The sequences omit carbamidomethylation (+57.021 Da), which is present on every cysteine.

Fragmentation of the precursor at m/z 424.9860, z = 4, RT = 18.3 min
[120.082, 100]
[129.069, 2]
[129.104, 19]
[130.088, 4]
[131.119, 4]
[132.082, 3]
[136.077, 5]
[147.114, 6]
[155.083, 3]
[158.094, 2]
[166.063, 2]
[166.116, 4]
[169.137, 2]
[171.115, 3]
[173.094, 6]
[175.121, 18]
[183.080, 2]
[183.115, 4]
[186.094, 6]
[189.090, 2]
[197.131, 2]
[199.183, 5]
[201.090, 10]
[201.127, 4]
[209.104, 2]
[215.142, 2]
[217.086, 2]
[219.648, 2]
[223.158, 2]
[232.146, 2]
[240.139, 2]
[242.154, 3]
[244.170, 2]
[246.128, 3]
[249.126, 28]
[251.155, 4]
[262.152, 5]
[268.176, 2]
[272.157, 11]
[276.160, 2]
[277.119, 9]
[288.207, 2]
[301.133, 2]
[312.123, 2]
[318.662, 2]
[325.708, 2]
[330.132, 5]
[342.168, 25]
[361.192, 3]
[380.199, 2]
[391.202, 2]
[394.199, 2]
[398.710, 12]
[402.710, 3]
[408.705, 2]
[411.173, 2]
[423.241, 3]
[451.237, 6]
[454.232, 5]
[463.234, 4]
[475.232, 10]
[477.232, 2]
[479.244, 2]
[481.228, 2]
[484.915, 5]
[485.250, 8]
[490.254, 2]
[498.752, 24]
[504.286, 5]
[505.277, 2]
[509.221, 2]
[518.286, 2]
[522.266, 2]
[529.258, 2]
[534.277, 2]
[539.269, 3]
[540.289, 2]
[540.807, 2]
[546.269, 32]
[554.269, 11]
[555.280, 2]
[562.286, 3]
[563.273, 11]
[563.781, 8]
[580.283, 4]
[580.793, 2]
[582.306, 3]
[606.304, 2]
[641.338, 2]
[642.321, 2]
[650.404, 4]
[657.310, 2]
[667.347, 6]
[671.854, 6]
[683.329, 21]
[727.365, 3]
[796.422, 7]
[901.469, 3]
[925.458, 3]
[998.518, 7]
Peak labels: 136.08 -> Y immonium; 158.09 -> y1-NH3; 175.12 -> y1; 199.18 -> a2; 262.15 -> y2; 391.20 -> y3; 394.20 -> y6-NH3++; 402.71 -> y6++; 451.24 -> y7++; 504.29 -> y4; 667.35 -> y5; 671.85 -> y11++; 727.37 -> y12-NH3++; 901.47 -> y7; 998.52 -> y8
Putative IDs:
#1 IIQSEKPPHYLESR - probable, 90%
Mods: none; Molecular formula: C76H121N21O23; Monoisotopic mass: 1695.8944 Da; Precursor mass error: +12.0 ppm; Explained intensity: 13%; Bonds covered: 9 of 13; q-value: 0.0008; Peptide ends: one end was not made by the enzyme

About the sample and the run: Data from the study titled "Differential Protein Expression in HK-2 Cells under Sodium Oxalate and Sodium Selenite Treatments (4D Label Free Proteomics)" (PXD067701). Sample organism: Homo sapiens. Experimental condition: strain: HK-2; material: cells. Peptides were produced with trypsin as the protease. Which instrument and fragmentation? Q Exactive and HCD.